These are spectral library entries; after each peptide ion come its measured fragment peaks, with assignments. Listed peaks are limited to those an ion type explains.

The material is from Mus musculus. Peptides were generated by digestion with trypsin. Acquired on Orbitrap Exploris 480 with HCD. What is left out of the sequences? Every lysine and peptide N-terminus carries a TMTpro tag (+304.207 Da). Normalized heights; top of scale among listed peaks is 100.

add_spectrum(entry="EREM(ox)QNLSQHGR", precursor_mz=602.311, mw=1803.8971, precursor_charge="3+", mz_values=[158.093, 175.120, 232.141, 305.216, 352.174, 369.201, 434.259, 497.260, 580.977, 584.291, 654.836, 697.377, 702.378, 718.862, 811.422, 939.481, 1022.522, 1023.522], intensity_values=[16, 67, 25, 23, 16, 24, 14, 12, 100, 33, 20, 20, 16, 11, 25, 20, 11, 13], assignment=["y1-17", "y1", "y2", "whole tag", "y3-17", "y3", "b1", "y4", "prec-64^3", "y5", "b8^2", "y6", "b3-17", "b9^2", "y7", "y8", "y9-64", "y9-64 M+1"])
Confidence: 99%

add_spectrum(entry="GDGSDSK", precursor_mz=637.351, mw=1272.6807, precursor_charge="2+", mz_values=[305.216, 362.237, 451.322, 477.266, 534.288, 538.354, 621.319, 653.381, 736.347, 797.438, 823.380, 912.463], intensity_values=[58, 11, 100, 28, 5, 49, 11, 8, 61, 37, 14, 9], assignment=["whole tag", "b1", "y1", "b2", "b3", "y2", "b4", "y3", "b5", "y5", "b6", "y6"])
Confidence: 99%

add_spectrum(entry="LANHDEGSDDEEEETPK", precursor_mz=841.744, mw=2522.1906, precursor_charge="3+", mz_values=[241.084, 245.079, 253.095, 259.094, 274.692, 305.216, 370.725, 390.306, 418.301, 419.725, 428.239, 451.323, 489.338, 492.761, 521.272, 548.376, 555.783, 564.789, 575.386, 603.383, 613.298, 613.789, 622.302, 649.425, 670.810, 679.815, 712.446, 735.334, 735.826, 740.443, 744.337, 760.455, 778.470, 808.860, 855.470, 864.376, 873.379, 907.512, 937.906, 938.402, 956.515, 984.514, 1036.558, 1041.531, 1243.595], intensity_values=[2, 3, 3, 5, 8, 10, 6, 4, 11, 6, 32, 29, 10, 16, 11, 100, 6, 7, 3, 29, 3, 4, 13, 19, 8, 34, 5, 3, 6, 10, 22, 3, 9, 16, 14, 4, 13, 5, 2, 3, 3, 7, 5, 4, 3], assignment=["EE-18 internal", "DE internal", "HD internal", "EE internal", "y2^2", "whole tag", "b4^2", "a1", "b1", "b5-17^2", "b5^2", "y1", "b2", "b6^2", "b7^2", "y2", "b8-18^2", "b8^2", "a3", "b3", "b9-18^2", "b9-17^2", "b9^2", "y3", "b10-18^2", "b10^2", "a4", "b11-18^2", "b11-17^2", "b4", "b11^2", "y4-18", "y4", "b12^2", "b5", "b13-18^2", "b13^2", "y5", "b14^2", "b14^2 M+1", "a6", "b6", "y6", "b7", "b9"])
Confidence: 99%

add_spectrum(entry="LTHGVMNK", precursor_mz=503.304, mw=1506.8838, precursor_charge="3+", mz_values=[305.216, 319.703, 328.709, 357.220, 390.307, 406.754, 418.301, 451.323, 501.339, 519.350, 565.367, 696.409, 713.433, 795.479, 852.499], intensity_values=[19, 18, 60, 100, 6, 16, 22, 26, 13, 75, 35, 37, 12, 6, 16], assignment=["whole tag", "b3-18^2", "b3^2", "b4^2", "a1", "b5^2", "b1", "y1", "b2-18", "b2", "y2", "y3", "b4", "y4", "y5"])
Confidence: 99%